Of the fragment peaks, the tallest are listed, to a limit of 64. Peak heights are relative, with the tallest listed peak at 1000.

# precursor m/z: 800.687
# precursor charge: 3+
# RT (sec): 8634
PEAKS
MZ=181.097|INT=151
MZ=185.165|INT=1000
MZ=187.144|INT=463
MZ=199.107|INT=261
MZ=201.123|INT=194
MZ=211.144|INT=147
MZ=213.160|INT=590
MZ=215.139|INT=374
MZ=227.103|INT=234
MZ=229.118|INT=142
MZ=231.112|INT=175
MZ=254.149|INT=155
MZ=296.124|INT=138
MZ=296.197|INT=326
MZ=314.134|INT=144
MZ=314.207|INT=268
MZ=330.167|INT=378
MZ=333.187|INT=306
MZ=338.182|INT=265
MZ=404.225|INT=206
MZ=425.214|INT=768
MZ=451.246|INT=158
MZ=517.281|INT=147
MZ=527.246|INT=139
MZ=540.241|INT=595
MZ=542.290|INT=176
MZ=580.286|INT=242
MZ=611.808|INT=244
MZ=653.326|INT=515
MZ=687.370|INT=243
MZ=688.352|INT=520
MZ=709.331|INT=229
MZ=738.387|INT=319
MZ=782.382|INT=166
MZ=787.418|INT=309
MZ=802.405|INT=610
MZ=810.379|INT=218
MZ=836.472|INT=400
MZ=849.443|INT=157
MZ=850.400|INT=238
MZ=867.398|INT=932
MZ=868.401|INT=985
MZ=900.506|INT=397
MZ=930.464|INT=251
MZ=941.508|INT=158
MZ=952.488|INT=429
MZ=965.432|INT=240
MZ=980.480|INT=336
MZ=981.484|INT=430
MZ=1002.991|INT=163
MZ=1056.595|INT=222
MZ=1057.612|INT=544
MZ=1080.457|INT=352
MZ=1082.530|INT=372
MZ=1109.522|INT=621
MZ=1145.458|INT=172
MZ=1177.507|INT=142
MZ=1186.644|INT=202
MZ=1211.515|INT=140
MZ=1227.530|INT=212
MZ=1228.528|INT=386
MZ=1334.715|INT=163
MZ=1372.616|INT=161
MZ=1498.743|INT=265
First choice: RFFEETGLEFDDNM[Oxidation]IDSYR
Probability: 99%
Other contenders: nothing close
Elemental formula: C105H150N26O37S | Bond coverage: 11 of 18 | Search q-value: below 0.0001 | Species: Chlorobaculum tepidum | Neutral mass: 2399.039 Da
Ion assignments:
y2	338.182
y3	425.214
y4	540.241
y5	653.326
b3	451.246
b4	580.286
b5	709.331
b6	810.379
b7	867.398
b8	980.480
b9	1109.522
y7-CH4SO	850.400
y8-CH4SO	965.432
y9-CH4SO	1080.457
y10-CH4SO	1227.530
a6	782.382
a8	952.488
b7 13C	868.401
Probable co-eluting peptide: VITIDPTVNDM[Oxidation]EGVLVFHAGTR, 3+, precursor 800.74. Ions: b2 213.160, b3 314.207, y3 333.187, y4 404.225, y6 688.352, y7 787.418, y8 900.506, y10 1056.595

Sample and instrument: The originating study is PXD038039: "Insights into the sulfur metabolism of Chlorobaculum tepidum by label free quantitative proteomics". Sample organism: Chlorobaculum tepidum TLS. The sample: material: whole cell lysate; time: 20 hours post incubation. Digestion of the proteins employed trypsin. MS2 fragmentation method: HCD.